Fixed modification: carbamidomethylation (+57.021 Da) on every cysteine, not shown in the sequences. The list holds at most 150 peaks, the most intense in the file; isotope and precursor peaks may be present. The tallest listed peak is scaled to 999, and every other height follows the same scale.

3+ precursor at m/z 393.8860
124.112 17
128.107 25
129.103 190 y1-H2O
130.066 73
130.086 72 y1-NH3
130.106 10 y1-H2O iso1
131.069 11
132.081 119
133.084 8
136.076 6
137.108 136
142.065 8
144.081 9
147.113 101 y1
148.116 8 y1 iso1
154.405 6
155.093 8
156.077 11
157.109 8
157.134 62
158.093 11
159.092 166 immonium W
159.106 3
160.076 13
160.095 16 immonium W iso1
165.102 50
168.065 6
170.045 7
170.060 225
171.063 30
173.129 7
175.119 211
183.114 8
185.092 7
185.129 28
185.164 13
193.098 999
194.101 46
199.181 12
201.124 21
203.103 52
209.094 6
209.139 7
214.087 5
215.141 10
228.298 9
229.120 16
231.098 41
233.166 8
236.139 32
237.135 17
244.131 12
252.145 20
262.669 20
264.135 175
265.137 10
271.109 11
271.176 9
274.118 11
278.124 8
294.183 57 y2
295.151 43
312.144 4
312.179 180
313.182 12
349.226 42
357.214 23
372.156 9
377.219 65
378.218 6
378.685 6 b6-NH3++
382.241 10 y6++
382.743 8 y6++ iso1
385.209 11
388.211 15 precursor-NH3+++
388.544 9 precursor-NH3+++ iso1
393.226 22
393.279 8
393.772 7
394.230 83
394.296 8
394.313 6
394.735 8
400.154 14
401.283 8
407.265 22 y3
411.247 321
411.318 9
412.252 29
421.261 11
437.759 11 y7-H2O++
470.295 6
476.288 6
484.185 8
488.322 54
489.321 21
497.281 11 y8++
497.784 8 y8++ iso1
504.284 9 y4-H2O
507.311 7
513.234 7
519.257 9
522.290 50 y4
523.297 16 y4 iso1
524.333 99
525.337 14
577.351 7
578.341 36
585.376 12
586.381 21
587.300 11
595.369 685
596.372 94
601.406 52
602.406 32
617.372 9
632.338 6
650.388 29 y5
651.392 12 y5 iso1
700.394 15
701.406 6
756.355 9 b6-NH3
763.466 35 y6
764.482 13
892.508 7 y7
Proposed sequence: WTELKDLFK (90%)
Mods: none
Calculated monoisotopic mass: 1178.6336 Da
Share of listed intensity explained: 15%
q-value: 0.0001
Stretches of unproven order: none

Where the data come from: Taxonomy: Bombyx mori. Sample details: material: whole animal; time: pupa, day 3 post-pupation; stage: pupa. Proteins were cut into peptides with trypsin. Acquisition: HCD on Orbitrap Exploris 480.